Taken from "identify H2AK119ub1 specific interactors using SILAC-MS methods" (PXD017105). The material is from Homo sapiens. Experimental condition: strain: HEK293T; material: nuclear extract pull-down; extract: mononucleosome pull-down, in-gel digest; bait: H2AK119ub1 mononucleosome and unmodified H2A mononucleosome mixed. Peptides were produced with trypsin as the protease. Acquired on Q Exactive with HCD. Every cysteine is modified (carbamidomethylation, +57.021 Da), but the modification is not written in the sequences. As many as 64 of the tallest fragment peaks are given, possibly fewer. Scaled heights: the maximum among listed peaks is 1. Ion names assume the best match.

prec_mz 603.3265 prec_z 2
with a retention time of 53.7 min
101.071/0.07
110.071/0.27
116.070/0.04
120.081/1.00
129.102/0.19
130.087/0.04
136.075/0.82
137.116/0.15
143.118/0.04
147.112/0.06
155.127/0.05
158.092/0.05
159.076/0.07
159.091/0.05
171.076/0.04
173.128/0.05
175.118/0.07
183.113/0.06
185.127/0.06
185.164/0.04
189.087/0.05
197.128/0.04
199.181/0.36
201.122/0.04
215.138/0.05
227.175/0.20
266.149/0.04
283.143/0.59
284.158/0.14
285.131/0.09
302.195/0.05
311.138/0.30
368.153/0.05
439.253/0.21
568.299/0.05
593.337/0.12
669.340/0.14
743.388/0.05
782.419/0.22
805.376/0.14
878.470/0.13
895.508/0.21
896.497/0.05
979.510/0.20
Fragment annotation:
- y(1), 155.127
- y(2), 302.195
- y(3), 439.253
- y(4), 568.299
- y(5), 669.340
- y(6), 782.419
- y(7), 895.508
- b(2), 311.138
- y(1)-H2O, 137.116
- a(2), 283.143
- int. LT-H2O, 197.128
- int. LL-CO, 199.181
- int. LT, 215.138
- int. LL, 227.175
- int. TEH, 368.153
- imm H, 110.071
- imm F, 120.081
- imm Y, 136.075
Proposed sequence: FYLLTEHFK[Label:13C(6)15N(2)]
Confidence: firm, 99%
Chemical formula: C54[13C]6H84N10[15N]2O14; Theoretical neutral mass: 1204.6372 Da; Mass error: +1.0 ppm; Cleavages seen: 7 of 8; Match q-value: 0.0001; Protein's organism: Homo sapiens; Precursor neutral mass: 1204.638 Da; Order not shown by the fragments: F1-Y2